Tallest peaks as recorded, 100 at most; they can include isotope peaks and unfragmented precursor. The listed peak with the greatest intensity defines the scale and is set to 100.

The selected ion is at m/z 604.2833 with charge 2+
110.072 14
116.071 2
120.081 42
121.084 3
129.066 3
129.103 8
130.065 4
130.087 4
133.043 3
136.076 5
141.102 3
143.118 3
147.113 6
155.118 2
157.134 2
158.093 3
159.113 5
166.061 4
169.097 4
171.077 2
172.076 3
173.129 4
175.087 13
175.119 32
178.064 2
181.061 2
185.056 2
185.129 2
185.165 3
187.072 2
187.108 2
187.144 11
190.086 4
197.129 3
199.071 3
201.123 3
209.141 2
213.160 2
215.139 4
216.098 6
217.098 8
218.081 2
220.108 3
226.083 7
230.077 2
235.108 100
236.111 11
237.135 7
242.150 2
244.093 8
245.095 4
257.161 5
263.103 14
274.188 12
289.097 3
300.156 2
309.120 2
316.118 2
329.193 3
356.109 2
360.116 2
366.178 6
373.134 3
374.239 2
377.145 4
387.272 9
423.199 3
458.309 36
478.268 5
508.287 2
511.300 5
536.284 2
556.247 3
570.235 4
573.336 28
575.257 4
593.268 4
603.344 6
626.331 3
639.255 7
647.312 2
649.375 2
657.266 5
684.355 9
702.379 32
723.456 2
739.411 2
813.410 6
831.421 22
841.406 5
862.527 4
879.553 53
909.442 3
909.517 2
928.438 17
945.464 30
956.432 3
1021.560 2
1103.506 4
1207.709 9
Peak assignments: 175.119 y1, 274.188 y2, 387.272 y3, 458.309 y4, 573.336 y5, 702.379 y6, 831.421 y7, 945.464 y8, 263.103 b2, 377.145 b3, 158.093 y1-17, 257.161 y2-17, 813.410 y7-18, 928.438 y8-17, 360.116 b3-17, 235.108 a2, 157.134 internal AL-28, 185.129 internal AL, 185.165 internal LV-28, 187.072 internal DA, 213.160 internal LV, 216.098 internal NE-28, 226.083 internal NE-18, 244.093 internal NE, 300.156 internal DAL, 373.134 internal NEE, 120.081 F immonium, 121.084 F immonium M+1, 236.111 a2 M+1
Peptide: DFNEEDALVR, 99%
PTMs: none
Molecular formula: C51H78N14O20
Error: +0.3 ppm
Order not shown by the fragments: D1-F2

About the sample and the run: Organisms in this study: Spodoptera frugiperda and Trichoplusia ni. Sample details: strain: Sf21; material: cells; extract: tryptic peptides, high pH reversed-phase prefractionated; method: MaxQuant Andromeda peak list, HCD FTMS. The digesting enzyme was trypsin. The software merged each recognised isotope cluster into one peak at charge 1.